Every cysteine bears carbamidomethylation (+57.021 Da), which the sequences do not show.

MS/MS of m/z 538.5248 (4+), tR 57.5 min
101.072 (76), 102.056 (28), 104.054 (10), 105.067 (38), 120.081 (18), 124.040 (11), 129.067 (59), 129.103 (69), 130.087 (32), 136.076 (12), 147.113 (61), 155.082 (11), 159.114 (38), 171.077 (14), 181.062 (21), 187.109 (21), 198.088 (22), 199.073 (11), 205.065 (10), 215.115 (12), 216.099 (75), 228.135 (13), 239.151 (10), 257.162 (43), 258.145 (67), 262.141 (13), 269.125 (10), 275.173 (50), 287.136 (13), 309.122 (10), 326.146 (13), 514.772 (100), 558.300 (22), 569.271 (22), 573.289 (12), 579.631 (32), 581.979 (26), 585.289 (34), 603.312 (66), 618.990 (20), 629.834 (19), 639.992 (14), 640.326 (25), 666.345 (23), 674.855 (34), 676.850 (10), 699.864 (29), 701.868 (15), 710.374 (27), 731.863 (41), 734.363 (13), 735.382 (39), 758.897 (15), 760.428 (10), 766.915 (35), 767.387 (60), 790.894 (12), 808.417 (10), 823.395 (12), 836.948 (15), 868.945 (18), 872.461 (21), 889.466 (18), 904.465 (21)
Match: GASQAGM(ox)LAPGTRRDIYDQK - confident
Mods: oxidation on M7; Chemical formula: C89H147N29O31S; Matched intensity: 54%; Backbone bonds with an ion: 10 of 19; Protein: Calponin-3 (CNN3, Q15417); Protein positions: 213-232; Observed mass: 2150.070 Da
Marked peaks: 147.113 [y1]; 275.173 [y2]; 666.345 [y5]; 674.855 [y11(2+)]; 710.374 [y12(2+)]; 766.915 [y13(2+)]; 868.945 [y15(2+)]; 579.631 [y15(3+)]; 904.465 [y16(2+)]; 603.312 [y16(3+)]; 129.067 [b2]; 216.099 [b3]; 129.103 [y1-H2O]; 130.087 [y1-NH3]; 257.162 [y2-H2O]; 258.145 [y2-NH3]; 836.948 [y15-CH4SO(2+)]; 872.461 [y16-CH4SO(2+)]; 198.088 [b3-H2O]; 326.146 [b4-H2O]; 676.850 [b14-H2O(2+)]; 734.363 [b15-H2O(2+)]; 101.072 [a2]; 155.082 [PG internal]; 205.065 [GM(ox) internal]; 269.125 [ASQ-H2O internal]; 287.136 [ASQ internal]; 104.054 [M immonium]; 136.076 [Y immonium]

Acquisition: Organism: Homo sapiens. Digestion of the proteins employed trypsin. Fragmentation | HCD.